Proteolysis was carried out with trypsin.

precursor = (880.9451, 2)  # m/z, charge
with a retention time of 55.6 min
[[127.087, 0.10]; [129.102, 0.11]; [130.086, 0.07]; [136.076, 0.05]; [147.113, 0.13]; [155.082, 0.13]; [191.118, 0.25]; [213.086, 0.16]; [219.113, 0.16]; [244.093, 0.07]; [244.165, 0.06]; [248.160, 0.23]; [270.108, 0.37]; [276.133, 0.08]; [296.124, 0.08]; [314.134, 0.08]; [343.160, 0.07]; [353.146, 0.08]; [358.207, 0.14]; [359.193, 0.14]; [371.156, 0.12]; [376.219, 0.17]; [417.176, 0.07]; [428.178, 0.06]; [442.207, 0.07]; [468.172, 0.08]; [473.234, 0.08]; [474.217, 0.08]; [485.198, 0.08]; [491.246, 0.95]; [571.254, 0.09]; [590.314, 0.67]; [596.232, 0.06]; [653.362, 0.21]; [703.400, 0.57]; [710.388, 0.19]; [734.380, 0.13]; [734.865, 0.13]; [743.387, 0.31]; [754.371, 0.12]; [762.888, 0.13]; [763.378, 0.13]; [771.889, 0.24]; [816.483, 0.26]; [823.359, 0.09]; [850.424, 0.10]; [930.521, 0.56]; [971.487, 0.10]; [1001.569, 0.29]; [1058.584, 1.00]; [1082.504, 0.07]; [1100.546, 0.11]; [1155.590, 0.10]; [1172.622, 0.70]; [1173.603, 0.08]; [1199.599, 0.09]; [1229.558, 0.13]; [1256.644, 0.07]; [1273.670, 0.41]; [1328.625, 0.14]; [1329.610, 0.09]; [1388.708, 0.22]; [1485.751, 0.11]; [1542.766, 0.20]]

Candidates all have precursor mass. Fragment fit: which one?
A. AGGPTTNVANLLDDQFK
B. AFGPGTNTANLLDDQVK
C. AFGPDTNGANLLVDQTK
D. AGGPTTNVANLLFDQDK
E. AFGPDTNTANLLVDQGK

C, i.e. AFGPDTNGANLLVDQTK.

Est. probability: 0.99
Annotation: 127.087: GP-CO internal | 129.102: y1-H2O | 130.086: y1-NH3 | 147.113: y1 | 155.082: GP internal | 191.118: a2 | 213.086: PD internal | 219.113: b2 | 244.093: DQ internal | 248.160: y2 | 270.108: GPD internal | 276.133: b3 | 296.124: PDT-H2O internal | 314.134: PDT internal | 343.160: VDQ internal | 358.207: y3-H2O | 359.193: y3-NH3 | 371.156: GPDT internal | 376.219: y3 | 417.176: FGPD internal | 428.178: PDTN internal | 473.234: y4-H2O | 474.217: y4-NH3 | 485.198: PDTNG internal | 491.246: y4 | 571.254: b6-H2O | 590.314: y5 | 703.400: y6 | 734.380: y14-H2O++ | 734.865: y14-NH3++ | 743.387: y14++ | 762.888: y15-H2O++ | 763.378: y15-NH3++ | 771.889: y15++ | 816.483: y7 | 930.521: y8 | 1001.569: y9 | 1058.584: y10 | 1155.590: y11-NH3 | 1172.622: y11 | 1256.644: y12-NH3 | 1273.670: y12 | 1388.708: y13 | 1485.751: y14 | 1542.766: y15